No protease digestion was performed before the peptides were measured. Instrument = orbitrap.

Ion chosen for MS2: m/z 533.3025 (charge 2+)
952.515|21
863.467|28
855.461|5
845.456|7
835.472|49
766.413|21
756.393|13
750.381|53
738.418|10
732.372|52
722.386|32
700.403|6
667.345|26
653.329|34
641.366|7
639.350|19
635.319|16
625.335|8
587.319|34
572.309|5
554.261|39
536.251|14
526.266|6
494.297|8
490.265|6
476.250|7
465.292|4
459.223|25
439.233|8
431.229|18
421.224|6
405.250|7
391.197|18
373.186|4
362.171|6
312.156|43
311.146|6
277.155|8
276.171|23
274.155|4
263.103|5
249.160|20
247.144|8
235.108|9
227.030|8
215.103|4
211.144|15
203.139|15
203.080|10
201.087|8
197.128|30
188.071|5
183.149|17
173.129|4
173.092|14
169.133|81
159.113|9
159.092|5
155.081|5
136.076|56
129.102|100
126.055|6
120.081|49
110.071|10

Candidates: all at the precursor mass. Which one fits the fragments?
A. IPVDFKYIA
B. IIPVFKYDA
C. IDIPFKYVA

A - IPVDFKYIA. The b and y ions that match come to 10 for A, 1 for B and 1 for C.

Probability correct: 99%
Peak identities:
  136.076 imm(Y)
  750.381 internal PVDFKY
  835.472 a7
  120.081 imm(F)
  312.156 internal PVD
  554.261 internal DFKY
  587.319 internal PVDFK
  863.467 b7
  459.223 internal PVDF
  952.515 y8
  391.197 internal DFK
  183.149 a2
  211.144 b2
  203.139 y2
  756.393 y6
  494.297 y4
  439.233 internal FKY
  641.366 y5
  845.456 b7-H2O
  405.250 internal KYI
  490.265 internal VDFK
  362.171 internal VDF
  700.403 b6
  855.461 y7
  572.309 b5